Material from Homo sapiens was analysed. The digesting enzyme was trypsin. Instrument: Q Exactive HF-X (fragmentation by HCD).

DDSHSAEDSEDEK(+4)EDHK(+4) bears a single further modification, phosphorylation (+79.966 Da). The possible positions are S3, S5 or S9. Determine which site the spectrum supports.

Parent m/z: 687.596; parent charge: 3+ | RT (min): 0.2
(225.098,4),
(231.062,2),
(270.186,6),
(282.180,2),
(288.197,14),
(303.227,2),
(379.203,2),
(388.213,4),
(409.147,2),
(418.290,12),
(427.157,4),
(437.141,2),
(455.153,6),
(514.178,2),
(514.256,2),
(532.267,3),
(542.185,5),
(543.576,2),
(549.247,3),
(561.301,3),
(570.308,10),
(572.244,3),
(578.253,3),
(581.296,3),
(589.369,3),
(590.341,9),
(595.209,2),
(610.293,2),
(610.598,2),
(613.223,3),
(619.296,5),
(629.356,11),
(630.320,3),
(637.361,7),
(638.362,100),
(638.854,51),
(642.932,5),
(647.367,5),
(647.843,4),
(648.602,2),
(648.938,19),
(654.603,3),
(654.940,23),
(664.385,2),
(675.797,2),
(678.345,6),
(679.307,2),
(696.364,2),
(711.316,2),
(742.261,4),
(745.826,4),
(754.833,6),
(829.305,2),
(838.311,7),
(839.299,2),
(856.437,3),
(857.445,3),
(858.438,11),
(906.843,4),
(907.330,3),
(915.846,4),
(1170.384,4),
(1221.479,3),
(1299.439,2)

Ion(s) b5 at 542.185, b6 at 613.223 and b7 at 742.261: match for S9, no match for S5. b4 at 455.153, b5 at 542.185 and b7 at 742.261 can be explained by S9 but not by S3. Result: site S9, DDSHSAEDS(ph)EDEK(+4)EDHK(+4).

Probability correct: 0.90
Peak assignments: 654.940 (prec-H3PO4³⁺); 288.197 (y2); 838.311 (b15-H3PO4²⁺); 754.833 (y13-H3PO4²⁺); 455.153 (b4); 270.186 (y2-H2O); 647.367 (y5-NH3); 542.185 (b5); 1170.384 (b11-H3PO4); 388.213 (y6-H2O²⁺); 742.261 (b7); 906.843 (b16-H3PO4²⁺); 427.157 (a4); 613.223 (b6); 532.267 (y4); 595.209 (b6-H2O); 711.316 (y12-H3PO4²⁺); 231.062 (b2); 437.141 (b4-H2O); 514.256 (y4-H2O); 675.797 (y11-H3PO4²⁺); 664.385 (y5); 1299.439 (b12-H3PO4)